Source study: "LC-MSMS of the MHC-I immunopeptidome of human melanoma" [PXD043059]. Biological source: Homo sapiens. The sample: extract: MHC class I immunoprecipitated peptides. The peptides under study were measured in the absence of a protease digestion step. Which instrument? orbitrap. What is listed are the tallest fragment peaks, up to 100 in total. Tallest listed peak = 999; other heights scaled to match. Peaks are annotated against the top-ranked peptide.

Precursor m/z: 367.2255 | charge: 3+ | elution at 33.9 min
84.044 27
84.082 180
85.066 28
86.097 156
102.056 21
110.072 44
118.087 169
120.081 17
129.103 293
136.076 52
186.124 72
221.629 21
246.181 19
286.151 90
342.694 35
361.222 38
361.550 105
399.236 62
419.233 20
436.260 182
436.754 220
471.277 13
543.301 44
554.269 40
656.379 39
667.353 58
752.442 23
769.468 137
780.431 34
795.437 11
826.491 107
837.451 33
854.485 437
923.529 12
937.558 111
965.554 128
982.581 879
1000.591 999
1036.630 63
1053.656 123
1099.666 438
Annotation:
| m/z | ion |
|---|---|
| 84.044 | immonium E-H2O |
| 84.082 | immonium K-NH3 |
| 86.097 | immonium L/I |
| 102.056 | immonium E |
| 118.087 | y1 |
| 186.124 | internal-GK |
| 221.629 | b3^2+ |
| 246.181 | y2 |
| 286.151 | b2 |
| 342.694 | b5^2+ |
| 361.222 | parent-H2O^3+ |
| 361.550 | parent-NH3^3+ |
| 399.236 | b6^2+ |
| 419.233 | b7-NH3^2+ |
| 554.269 | b4-NH3 |
| 667.353 | b5-NH3 |
| 780.431 | b6-NH3 |
| 826.491 | a7 |
| 854.485 | b7 |
| 965.554 | b8-NH3 |
| 982.581 | b8 |
| 1099.666 | parent |
Potential peptides:
1) RERELLGKV (confidence 99%)
Modified residues: none | Elemental formula: C47H86N16O14 | Calculated monoisotopic mass: 1098.6509 Da | Backbone bonds with an ion: 6 of 8 | Protein match: Extended synaptotagmin-1 (ESYT1, Q9BSJ8) | Location: 1068-1076 | Neutral mass: 1098.655 Da | Order taken from the database: R1-E2, E4-L5